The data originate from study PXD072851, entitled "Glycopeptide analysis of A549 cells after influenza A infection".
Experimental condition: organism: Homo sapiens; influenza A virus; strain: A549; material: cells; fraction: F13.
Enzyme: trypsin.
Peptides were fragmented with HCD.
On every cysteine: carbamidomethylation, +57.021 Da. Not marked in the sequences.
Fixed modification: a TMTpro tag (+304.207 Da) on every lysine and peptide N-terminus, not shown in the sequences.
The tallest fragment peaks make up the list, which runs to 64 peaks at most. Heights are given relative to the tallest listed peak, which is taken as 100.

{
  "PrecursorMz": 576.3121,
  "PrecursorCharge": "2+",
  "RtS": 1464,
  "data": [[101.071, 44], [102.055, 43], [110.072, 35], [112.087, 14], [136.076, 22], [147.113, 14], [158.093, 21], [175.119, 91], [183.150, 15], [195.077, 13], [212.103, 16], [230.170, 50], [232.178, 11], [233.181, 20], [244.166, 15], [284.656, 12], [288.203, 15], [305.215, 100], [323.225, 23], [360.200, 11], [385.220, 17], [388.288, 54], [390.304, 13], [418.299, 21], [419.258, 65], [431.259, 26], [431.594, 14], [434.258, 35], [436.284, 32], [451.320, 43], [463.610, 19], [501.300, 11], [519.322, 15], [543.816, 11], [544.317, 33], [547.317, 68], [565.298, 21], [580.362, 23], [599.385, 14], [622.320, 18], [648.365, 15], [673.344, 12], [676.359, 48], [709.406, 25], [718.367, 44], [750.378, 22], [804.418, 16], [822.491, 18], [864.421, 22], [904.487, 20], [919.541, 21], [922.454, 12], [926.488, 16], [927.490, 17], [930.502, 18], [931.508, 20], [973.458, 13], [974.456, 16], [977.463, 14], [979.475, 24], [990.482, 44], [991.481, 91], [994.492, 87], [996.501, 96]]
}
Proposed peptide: EMGQNLR, 99%
Chemical formula: C41[13C]7H83N13[15N]2O15S
Calculated monoisotopic mass: 1150.6089 Da
Protein match: Microtubule-associated tumor suppressor 1 (MTUS1, Q9ULD2)
Protein positions: 332-338
Taxon: Homo sapiens
Peak assignments: 305.215 [whole tag] | 175.119 [y1+] | 101.071 [Imm-Q] | 718.367 [y6+] | 102.055 [Imm-E] | 434.258 [b1+] | 750.378 [b4+] | 864.421 [b5+] | 565.298 [b2+] | 158.093 [y1-NH3+] | 622.320 [b3+] | 385.220 [y3-NH3+] | 288.203 [y2+] | 112.087 [Imm-R-NH3]